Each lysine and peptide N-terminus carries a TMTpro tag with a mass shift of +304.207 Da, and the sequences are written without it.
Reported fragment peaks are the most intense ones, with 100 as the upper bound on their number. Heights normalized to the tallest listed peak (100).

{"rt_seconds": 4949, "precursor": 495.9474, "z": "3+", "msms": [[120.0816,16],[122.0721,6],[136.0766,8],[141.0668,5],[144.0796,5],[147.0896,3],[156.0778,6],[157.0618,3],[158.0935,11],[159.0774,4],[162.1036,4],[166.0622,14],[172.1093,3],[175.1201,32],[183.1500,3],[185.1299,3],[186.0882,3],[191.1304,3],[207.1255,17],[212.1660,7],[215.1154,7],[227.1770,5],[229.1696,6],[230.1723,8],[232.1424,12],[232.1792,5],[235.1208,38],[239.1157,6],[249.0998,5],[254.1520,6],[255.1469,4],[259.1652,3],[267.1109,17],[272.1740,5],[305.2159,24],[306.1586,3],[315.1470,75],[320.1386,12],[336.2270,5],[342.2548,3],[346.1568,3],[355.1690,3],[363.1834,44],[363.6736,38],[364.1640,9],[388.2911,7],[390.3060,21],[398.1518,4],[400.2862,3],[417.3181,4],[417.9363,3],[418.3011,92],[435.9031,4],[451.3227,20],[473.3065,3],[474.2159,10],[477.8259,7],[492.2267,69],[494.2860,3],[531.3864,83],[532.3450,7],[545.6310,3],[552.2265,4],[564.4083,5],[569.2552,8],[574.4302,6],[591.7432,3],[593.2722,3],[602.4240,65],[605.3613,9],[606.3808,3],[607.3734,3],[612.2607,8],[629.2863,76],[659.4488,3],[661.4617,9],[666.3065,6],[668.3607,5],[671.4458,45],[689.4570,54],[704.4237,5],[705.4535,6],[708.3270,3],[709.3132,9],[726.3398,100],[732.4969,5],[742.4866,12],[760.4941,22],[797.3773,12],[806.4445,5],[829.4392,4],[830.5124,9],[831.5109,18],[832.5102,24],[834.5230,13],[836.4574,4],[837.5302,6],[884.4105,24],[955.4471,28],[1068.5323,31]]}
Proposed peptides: {"ILASAPHEMGR": "confident"}
Formula: C58[13C]7H109N17[15N]2O18S
Monoisotopic mass: 1484.8094 Da
Precursor error: +7.4 ppm
Explained intensity: 76%
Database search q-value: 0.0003
Protein match: A-kinase anchor protein 6 (Akap6, Q2VEB4)
Location: 1525-1535
Taxon: Mus musculus
Neutral mass: 1484.820 Da
Stretches of unproven order: none
Fragment assignments: int(AS-H2O) = 141.0668, y1-NH3+ = 158.0935, int(AS) = 159.0774, y1+ = 175.1201, int(LA) = 185.1299, int(PH-CO) = 207.1255, y2-NH3+ = 215.1154, y2+ = 232.1424, int(PH) = 235.1208, int(HE-CO) = 239.1157, int(HE-H2O) = 249.0998, int(HE) = 267.1109, cleaved tag = 305.2159, int(APH) = 306.1586, y5++ = 315.1470, y3-NH3+ = 346.1568, y3+ = 363.1834, y6++ = 363.6736, int(PHE) = 364.1640, a1+ = 390.3060, int(HEM) = 398.1518, b1+ = 418.3011, y4-H2O+ = 474.2159, y4+ = 492.2267, b2+ = 531.3864, int(PHEMG) = 552.2265, a3+ = 574.4302, b3+ = 602.4240, y5-NH3+ = 612.2607, y5+ = 629.2863, a4+ = 661.4617, b4-H2O+ = 671.4458, b4+ = 689.4570, y6-H2O+ = 708.3270, y6-NH3+ = 709.3132, y6+ = 726.3398, a5+ = 732.4969, b5-H2O+ = 742.4866, b5+ = 760.4941, y7+ = 797.3773, y8+ = 884.4105, y9+ = 955.4471, y10+ = 1068.5323

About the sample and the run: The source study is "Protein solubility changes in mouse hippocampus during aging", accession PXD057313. The sample is from Mus musculus. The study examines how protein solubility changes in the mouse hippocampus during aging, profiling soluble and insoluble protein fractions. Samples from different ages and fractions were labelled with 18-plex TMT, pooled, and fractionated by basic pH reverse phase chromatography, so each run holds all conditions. Experimental condition: run type: fraction series; material: hippocampus; fraction: 1. Digestion protease: trypsin. The fragmentation method was HCD, and the measurements were made on Orbitrap Exploris 480.